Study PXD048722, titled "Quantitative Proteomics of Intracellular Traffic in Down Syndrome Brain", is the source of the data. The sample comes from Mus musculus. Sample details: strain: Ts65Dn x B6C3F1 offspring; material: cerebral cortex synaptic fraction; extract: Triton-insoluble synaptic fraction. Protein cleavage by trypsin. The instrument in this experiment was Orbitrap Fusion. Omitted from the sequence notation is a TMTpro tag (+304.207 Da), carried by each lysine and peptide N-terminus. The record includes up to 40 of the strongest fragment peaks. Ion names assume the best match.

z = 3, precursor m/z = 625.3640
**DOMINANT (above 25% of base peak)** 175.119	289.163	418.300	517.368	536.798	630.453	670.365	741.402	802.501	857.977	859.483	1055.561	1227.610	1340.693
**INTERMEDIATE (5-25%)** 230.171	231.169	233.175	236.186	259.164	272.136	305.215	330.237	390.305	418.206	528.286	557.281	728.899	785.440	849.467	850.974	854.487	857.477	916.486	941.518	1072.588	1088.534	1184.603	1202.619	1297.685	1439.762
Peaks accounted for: 175.119 (y(1)+); 272.136 (y(2)-NH3+); 289.163 (y(2)+); 305.215 (cleaved tag); 390.305 (a(1)+); 418.206 (y(3)+); 418.300 (b(1)+); 517.368 (b(2)+); 528.286 (y(9)-NH3++); 536.798 (y(9)++); 557.281 (y(4)-NH3+); 630.453 (b(3)+); 670.365 (y(5)-NH3+); 728.899 (y(13)++); 741.402 (y(6)-NH3+); 802.501 (b(5)+); 854.487 (y(7)-NH3+); 941.518 (y(8)-NH3+); 1055.561 (y(9)-NH3+); 1072.588 (y(9)+); 1227.610 (y(11)-NH3+); 1340.693 (y(12)-NH3+); 1439.762 (y(13)-NH3+)
Sequences that fit:
- LVLGDNSLAIRENR (confidence 0.99)
Mods: only the fixed ones; Share of listed intensity explained: 70%; Cleavages seen: 7 of 13; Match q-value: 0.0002; Observed mass: 1873.070 Da; Order not fixed by the main ion series: G4-D5, N6-R11